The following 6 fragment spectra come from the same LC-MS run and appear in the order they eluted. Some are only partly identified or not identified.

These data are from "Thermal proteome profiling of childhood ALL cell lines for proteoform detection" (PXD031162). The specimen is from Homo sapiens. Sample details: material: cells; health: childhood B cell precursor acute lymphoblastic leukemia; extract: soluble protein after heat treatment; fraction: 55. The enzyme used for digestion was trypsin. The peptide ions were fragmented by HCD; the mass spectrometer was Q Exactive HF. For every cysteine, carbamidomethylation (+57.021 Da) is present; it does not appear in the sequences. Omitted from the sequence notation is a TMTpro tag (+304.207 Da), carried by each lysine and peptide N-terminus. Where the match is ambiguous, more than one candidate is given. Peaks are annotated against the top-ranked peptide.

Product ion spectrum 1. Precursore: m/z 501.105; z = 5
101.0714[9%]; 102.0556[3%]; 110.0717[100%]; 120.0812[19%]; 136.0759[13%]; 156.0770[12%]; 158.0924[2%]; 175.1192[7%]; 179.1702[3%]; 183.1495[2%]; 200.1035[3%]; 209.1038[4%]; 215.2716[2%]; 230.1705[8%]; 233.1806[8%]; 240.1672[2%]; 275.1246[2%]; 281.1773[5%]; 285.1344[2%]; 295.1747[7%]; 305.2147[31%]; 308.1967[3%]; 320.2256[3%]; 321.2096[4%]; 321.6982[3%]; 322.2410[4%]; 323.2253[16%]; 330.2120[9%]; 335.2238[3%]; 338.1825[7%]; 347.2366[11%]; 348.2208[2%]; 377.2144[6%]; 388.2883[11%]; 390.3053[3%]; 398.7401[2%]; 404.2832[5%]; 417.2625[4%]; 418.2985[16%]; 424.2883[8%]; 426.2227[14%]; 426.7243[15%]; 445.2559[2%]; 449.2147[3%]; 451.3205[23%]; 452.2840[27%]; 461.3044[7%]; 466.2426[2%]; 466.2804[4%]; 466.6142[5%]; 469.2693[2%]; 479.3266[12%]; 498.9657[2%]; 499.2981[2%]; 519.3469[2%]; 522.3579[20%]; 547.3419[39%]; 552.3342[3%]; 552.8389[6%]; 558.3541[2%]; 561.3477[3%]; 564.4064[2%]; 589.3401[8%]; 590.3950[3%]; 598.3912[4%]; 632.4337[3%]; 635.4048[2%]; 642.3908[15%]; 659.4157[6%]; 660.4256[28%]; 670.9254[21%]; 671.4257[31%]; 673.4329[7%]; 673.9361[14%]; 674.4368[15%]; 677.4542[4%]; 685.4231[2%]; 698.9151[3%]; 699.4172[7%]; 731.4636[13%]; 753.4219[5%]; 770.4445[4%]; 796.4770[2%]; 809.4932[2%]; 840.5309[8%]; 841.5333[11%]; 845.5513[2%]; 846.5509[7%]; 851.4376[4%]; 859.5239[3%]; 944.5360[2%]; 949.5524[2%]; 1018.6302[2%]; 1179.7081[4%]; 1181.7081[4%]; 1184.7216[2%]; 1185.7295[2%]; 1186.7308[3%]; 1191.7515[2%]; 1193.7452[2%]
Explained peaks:
* 110.07 = H immonium
* 305.21 = intact tag
* 452.28 = b1+
* 451.32 = y1+
* 522.36 = y2+
* 120.08 = F immonium
* 426.72 = b4++ isotope
* 642.39 = y3-NH3+
* 426.22 = b4++
* 330.21 = y3++
* 589.34 = b2+
* 424.29 = a1+
* 295.17 = b2++
* 699.42 = b6++ isotope
* 659.42 = y3+
* 552.84 = y7++ isotope
* 466.61 = b6+++ isotope
* 466.28 = b6+++
* 851.44 = b4+
* 552.33 = y7++
* 308.20 = int PPL
* 698.92 = b6++
* 561.35 = a2+
* 321.70 = y3-NH3++
* 445.26 = int PPLH
* 398.74 = y4++
* 796.48 = y4+
Candidate sequences:
  FHFDIKPPLHHAK via the M+2 peak [high, 99%]
Backbone bonds with an ion: 8 of 12; Source protein: tRNA N6-adenosine threonylcarbamoyltransferase, mitochondrial (OSGEPL1, Q9H4B0)

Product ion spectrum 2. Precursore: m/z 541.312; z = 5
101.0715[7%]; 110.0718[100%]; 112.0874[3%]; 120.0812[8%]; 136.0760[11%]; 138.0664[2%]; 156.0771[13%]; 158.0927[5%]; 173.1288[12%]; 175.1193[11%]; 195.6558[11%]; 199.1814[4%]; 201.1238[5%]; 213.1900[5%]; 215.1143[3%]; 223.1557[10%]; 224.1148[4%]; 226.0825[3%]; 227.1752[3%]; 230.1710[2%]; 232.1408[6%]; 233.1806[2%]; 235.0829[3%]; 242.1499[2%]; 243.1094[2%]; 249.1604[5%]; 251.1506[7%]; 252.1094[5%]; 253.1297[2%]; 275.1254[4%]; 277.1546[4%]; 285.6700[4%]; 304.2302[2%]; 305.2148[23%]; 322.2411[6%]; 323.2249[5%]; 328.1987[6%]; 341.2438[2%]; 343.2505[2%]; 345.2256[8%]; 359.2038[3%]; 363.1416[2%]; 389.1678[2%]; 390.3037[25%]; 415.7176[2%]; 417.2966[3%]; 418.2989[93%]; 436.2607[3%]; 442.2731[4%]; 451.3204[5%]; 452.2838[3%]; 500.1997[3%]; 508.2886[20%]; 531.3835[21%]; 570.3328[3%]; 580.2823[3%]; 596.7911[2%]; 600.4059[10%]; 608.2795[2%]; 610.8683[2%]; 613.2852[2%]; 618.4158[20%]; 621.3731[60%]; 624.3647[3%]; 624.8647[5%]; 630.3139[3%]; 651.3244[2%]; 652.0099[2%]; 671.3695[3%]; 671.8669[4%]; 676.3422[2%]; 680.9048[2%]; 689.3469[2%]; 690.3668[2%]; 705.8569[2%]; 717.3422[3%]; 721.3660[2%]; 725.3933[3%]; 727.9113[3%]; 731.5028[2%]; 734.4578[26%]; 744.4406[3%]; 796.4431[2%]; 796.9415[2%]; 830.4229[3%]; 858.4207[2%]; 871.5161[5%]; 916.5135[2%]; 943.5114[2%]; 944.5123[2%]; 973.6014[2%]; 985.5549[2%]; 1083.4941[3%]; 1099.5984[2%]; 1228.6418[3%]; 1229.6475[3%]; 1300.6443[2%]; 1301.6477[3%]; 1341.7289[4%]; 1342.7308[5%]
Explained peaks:
* 110.07 = H immonium
* 418.30 = b1+
* 621.37 = y5+
* 734.46 = y6+
* 390.30 = a1+
* 305.21 = intact tag
* 531.38 = b2+
* 508.29 = y4+
* 618.42 = b3+
* 173.13 = int LS-CO
* 136.08 = Y immonium
* 175.12 = y1+
* 600.41 = b3-H2O+
* 223.16 = int HI-CO
* 345.23 = y3+
* 101.07 = Q immonium
* 251.15 = int HI
* 232.14 = y2+
* 328.20 = y3-NH3+
* 252.11 = int NH
* 624.86 = b8++ isotope
* 158.09 = y1-NH3+
* 1342.73 = y11+ isotope
* 201.12 = int LS
* 871.52 = y7+
* 249.16 = int LY-CO
* 1341.73 = y11+
* 277.15 = int LY
* 224.11 = int NH-CO
* 671.87 = y11++ isotope
* 275.13 = int HH
* 199.18 = int II-CO
* 671.37 = y11++
* 624.36 = b8++
* 436.26 = y7++
* 727.91 = y12++
* 227.18 = int II
* 1229.65 = y10+ isotope
* 215.11 = y2-NH3+
* 1228.64 = y10+
* 112.09 = R-NH3 immonium
* 389.17 = int NHH
* 796.94 = y13++ isotope
* 731.50 = b4+
* 680.90 = b9++
* 973.60 = b6+
* 985.55 = y8+
* 1099.60 = y9+
* 242.15 = int LQ
* 243.11 = int QN
* 796.44 = y13++
Candidate sequences:
  ILSLQNHHIIENNHILYLGR via the M+1 peak [high, 99%]
Backbone bonds with an ion: 18 of 19; Source protein: Protein mono-ADP-ribosyltransferase PARP9 (PARP9, Q8IXQ6)

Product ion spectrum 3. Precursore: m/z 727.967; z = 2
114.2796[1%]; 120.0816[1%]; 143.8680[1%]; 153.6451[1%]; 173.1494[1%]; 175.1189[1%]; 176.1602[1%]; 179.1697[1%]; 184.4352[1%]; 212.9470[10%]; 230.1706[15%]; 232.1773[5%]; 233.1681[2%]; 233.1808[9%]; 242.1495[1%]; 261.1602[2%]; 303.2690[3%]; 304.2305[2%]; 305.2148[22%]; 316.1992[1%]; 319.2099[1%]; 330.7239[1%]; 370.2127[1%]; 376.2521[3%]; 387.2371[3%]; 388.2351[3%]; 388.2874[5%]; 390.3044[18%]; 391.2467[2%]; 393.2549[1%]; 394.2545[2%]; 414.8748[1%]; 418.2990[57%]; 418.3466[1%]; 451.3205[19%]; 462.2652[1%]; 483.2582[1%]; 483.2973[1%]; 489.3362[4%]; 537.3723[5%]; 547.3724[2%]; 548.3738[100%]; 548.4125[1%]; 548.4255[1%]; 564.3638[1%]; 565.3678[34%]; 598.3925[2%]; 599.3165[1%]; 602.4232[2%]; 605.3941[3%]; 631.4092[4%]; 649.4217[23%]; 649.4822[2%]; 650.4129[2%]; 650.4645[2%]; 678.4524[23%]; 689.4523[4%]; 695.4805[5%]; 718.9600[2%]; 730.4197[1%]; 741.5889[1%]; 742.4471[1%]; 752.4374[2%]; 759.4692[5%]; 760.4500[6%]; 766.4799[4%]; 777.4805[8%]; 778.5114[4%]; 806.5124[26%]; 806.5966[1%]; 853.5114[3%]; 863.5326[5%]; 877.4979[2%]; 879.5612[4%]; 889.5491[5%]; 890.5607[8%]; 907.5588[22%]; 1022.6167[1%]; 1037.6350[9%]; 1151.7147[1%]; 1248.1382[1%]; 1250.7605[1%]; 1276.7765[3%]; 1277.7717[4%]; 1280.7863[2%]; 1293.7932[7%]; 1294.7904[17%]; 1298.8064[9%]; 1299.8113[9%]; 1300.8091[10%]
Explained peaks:
* 548.37 = y2+
* 418.30 = b1+
* 565.37 = b2+
* 806.51 = b4+
* 678.45 = b3+
* 649.42 = y3+
* 907.56 = b5+
* 305.21 = intact tag
* 451.32 = y1+
* 390.30 = a1+
* 1037.64 = y6+
* 890.56 = y5+
* 777.48 = y4+
* 760.45 = y4-NH3+
* 537.37 = a2+
* 889.55 = b5-H2O+
* 759.47 = y4-H2O+
* 778.51 = a4+
* 631.41 = y3-H2O+
* 879.56 = a5+
* 261.16 = int FL
* 718.96 = prec-H2O++
* 120.08 = F immonium
* 242.15 = int LQ
Candidate sequences:
  LFLQTPK [high, 99%]
Backbone bonds with an ion: 6 of 6; Source protein: L-lactate dehydrogenase B chain (LDHB, P07195)

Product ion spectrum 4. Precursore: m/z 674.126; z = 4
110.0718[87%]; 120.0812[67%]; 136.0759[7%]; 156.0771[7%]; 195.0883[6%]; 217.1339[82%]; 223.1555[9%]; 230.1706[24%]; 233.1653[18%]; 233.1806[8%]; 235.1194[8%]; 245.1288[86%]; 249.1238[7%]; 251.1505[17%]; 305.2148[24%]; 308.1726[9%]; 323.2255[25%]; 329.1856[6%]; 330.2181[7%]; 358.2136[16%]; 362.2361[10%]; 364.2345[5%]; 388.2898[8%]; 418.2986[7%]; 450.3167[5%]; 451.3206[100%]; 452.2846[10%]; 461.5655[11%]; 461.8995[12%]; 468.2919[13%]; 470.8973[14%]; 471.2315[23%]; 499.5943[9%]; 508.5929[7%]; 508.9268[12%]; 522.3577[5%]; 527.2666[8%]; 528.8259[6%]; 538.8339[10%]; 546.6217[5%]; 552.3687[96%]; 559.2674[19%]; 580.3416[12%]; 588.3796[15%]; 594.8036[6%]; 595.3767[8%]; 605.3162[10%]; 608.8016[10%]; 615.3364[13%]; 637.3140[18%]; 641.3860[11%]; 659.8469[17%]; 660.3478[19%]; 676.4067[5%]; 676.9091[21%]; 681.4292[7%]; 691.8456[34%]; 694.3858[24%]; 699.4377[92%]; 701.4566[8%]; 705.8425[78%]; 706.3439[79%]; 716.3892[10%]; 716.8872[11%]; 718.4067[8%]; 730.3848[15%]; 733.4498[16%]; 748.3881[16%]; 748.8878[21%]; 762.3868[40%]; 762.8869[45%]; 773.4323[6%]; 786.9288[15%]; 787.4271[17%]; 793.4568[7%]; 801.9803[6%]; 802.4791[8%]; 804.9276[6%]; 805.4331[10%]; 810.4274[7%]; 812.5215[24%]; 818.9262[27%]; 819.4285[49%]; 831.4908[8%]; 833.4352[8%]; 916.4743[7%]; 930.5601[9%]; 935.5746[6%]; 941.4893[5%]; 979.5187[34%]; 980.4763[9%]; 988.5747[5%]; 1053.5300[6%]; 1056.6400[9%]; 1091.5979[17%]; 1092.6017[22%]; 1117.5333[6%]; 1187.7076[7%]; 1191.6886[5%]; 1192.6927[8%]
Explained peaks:
* 451.32 = y1+
* 552.37 = y2+
* 699.44 = y3+
* 110.07 = H immonium
* 706.34 = b11++ isotope
* 705.84 = b11++
* 120.08 = F immonium
* 819.43 = b13++ isotope
* 818.93 = b13++
* 812.52 = y4+
* 305.21 = intact tag
* 471.23 = b11+++ isotope
* 559.27 = b8++
* 637.31 = b10++
* 358.21 = int IPF
* 470.90 = b11+++
* 508.93 = b12+++ isotope
* 805.43 = a6+
* 716.39 = y16+++
* 608.80 = b9++
* 362.24 = b1+
* 1056.64 = y6+
* 980.48 = b7+
* 308.17 = int GHL
* 833.44 = b6+
* 508.59 = b12+++
* 681.43 = y3-H2O+
* 916.47 = b7-CH4SO+
* 1053.53 = b8-CH4SO+
* 1117.53 = b8+
* 528.83 = y6++
* 364.23 = int HLI
Candidate sequences:
  GPSSEAM[Oxidation]HVGHLIPFIFTK via the M+1 peak [high, 99%]
Backbone bonds with an ion: 14 of 18; Source protein: Tryptophan--tRNA ligase, cytoplasmic (WARS1, P23381)

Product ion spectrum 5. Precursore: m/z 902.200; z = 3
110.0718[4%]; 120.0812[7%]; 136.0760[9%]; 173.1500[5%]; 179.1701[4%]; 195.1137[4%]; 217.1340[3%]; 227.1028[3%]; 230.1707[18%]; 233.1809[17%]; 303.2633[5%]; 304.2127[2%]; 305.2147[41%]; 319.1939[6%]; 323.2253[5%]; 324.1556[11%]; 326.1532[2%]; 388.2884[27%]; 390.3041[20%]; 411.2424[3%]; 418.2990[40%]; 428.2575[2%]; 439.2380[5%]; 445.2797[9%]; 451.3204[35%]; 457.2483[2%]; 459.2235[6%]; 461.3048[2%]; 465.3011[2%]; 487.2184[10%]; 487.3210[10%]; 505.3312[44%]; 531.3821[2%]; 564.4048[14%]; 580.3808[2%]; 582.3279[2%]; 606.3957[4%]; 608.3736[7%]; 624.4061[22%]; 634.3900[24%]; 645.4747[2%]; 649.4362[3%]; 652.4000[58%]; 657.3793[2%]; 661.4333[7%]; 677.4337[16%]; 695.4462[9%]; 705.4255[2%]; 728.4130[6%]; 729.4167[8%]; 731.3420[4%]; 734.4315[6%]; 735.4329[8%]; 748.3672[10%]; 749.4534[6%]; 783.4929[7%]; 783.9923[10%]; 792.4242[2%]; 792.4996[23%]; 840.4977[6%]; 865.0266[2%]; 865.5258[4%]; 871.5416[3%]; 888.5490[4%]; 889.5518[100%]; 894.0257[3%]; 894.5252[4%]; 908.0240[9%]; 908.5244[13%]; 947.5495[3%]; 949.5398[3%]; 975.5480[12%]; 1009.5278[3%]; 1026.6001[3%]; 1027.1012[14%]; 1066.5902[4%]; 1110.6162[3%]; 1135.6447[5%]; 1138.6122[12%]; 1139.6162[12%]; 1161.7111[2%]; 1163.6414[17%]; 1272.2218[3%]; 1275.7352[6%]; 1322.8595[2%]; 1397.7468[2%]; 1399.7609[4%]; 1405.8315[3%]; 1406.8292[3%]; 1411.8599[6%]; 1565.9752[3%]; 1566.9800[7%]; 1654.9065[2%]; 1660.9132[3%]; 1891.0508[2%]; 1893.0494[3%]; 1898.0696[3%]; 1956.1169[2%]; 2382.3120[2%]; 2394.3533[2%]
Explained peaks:
* 889.55 = y5+
* 652.40 = b3+
* 505.33 = b2+
* 305.21 = intact tag
* 418.30 = b1+
* 451.32 = y1+
* 634.39 = b3-H2O+
* 792.50 = y4+
* 624.41 = a3+
* 390.30 = a1+
* 677.43 = y3-H2O+
* 1027.10 = y12++ isotope
* 564.40 = y2+
* 908.52 = b10++ isotope
* 1139.62 = b7+ isotope
* 975.55 = b6+
* 1138.61 = b7+
* 324.16 = int PPE
* 487.32 = b2-H2O+
* 487.22 = int PPEY
* 783.99 = y8++ isotope
* 908.02 = b10++
* 136.08 = Y immonium
* 695.45 = y3+
* 445.28 = y5++
* 783.49 = y8++
* 1566.98 = y8+ isotope
* 120.08 = F immonium
* 661.43 = y6++
* 840.50 = int YPFK
* 749.45 = b4+
* 439.24 = int PPMI
* 1066.59 = int PEYPFK
* 865.53 = y9++ isotope
* 195.11 = int PP
* 731.34 = int PPEYPF
* 871.54 = int PFKPP
* 1110.62 = a7+
* 1565.98 = y8+
* 227.10 = int PE
* 1026.60 = y12++
* 947.55 = b11-H2O++
* 580.38 = int FK
* 865.03 = y9++
* 326.15 = int PPM
Candidate sequences:
  ISFPPEYPFKPPMIK via the M+1 peak [high, 99%]
Backbone bonds with an ion: 12 of 14; Source protein: Ubiquitin/ISG15-conjugating enzyme E2 L6 (UBE2L6, O14933)

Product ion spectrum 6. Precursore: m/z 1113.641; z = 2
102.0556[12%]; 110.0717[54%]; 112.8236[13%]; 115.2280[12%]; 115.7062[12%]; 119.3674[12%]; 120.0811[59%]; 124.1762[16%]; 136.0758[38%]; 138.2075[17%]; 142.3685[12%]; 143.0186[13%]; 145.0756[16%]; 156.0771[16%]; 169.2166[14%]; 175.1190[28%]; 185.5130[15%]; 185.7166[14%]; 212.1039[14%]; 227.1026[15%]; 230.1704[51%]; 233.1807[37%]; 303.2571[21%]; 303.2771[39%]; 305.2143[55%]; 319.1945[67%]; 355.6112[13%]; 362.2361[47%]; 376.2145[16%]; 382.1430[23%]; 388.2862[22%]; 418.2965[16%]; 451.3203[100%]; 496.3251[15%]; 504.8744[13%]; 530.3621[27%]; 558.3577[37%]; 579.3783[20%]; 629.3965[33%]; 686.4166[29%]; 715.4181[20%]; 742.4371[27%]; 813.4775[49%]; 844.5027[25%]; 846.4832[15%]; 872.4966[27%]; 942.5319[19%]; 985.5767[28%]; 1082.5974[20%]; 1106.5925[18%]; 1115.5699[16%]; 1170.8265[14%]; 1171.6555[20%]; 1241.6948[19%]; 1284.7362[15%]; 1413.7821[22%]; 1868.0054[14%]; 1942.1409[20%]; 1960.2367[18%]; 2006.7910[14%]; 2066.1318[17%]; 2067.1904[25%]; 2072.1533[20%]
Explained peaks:
* 451.32 = y1+
* 305.21 = intact tag
* 813.48 = y4+
* 362.24 = b1+
* 136.08 = Y immonium
* 558.36 = b3+
* 629.40 = b4+
* 686.42 = b5+
* 985.58 = b7+
* 872.50 = b6+
* 530.36 = a3+
* 742.44 = y3+
* 844.50 = a6+
* 1413.78 = b11+
* 579.38 = y2+
* 1171.66 = b9+
* 1082.60 = b8-H2O+
* 942.53 = y5+
* 1284.74 = b10+
* 102.06 = E immonium
Candidate sequences:
  GPVAGWIN[Deamidated]ALEAYQK [medium, 75%]
  GPVAGWINALEAYQK via the M+1 peak [very low, 15%]
The extra dalton could be deamidation or an isotope peak.
Source protein: Cytosolic non-specific dipeptidase (CNDP2, Q96KP4)